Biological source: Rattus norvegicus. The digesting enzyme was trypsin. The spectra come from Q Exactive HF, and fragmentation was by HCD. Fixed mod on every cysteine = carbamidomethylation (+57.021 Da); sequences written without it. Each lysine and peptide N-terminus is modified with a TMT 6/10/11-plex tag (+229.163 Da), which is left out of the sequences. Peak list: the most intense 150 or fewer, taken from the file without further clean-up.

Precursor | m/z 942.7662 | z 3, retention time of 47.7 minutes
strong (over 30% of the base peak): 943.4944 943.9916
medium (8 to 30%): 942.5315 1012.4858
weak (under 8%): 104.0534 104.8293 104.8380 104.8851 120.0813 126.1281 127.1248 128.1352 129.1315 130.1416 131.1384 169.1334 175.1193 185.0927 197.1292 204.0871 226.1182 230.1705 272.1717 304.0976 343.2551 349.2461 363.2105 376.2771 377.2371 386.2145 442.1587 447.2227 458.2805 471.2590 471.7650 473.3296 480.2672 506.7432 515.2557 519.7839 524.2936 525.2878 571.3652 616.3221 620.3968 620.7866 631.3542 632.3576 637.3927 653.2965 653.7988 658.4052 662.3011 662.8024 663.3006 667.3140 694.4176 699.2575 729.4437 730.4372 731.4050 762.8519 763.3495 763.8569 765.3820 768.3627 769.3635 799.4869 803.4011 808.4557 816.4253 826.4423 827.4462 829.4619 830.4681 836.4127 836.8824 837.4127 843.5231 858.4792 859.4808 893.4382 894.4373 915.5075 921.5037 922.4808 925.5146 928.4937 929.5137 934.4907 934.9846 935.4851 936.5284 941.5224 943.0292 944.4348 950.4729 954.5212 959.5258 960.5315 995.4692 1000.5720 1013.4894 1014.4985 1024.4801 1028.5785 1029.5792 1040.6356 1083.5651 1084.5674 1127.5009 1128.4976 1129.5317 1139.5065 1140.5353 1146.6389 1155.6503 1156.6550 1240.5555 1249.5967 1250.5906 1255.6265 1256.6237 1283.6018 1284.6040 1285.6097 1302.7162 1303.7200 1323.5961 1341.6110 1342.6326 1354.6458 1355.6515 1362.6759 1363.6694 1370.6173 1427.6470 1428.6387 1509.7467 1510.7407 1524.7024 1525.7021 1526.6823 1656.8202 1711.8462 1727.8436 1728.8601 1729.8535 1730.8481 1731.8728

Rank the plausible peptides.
{"YMPGSAGMDTTMAGVDPFTGNSAYR": "very strong, 99%"}

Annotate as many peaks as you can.
immonium M 104.0534
immonium F 120.0813
reporter ion 126.1281
reporter ion 127.1248
reporter ion 128.1352
reporter ion 129.1315
reporter ion 130.1416
reporter ion 131.1384
y1+ 175.1193
whole tag 230.1705
int(GMD) 304.0976
y9++ 506.7432
y6+ 667.3140
b5+ 765.3820
y7+ 768.3627
y7+ isotope 769.3635
b6+ 836.4127
b6+ isotope 837.4127
b7+ 893.4382
b7+ isotope 894.4373
y9-NH3+ 995.4692
y9+ 1012.4858
y9+ isotope 1013.4894
y9+ 2nd isotope 1014.4985
b8+ 1024.4801
y10+ 1127.5009
y10+ isotope 1128.4976
b9+ 1139.5065
b10+ 1240.5555
y12+ 1283.6018
y12+ isotope 1284.6040
y12+ 2nd isotope 1285.6097
b11-H2O+ 1323.5961
b11+ 1341.6110
y13+ 1354.6458
y13+ isotope 1355.6515
Likely interfering peptide: LDLSAETPVFPGNGDEQPLTENPR, 3+, precursor 942.48. Ions: y2+ 272.1717, y3+ 386.2145, b2+ 458.2805, y4+ 515.2557, b3+ 571.3652, y7+ 826.4423, b6+ 858.4792, b7+ 959.5258, b9+ 1155.6503, b10+ 1302.7162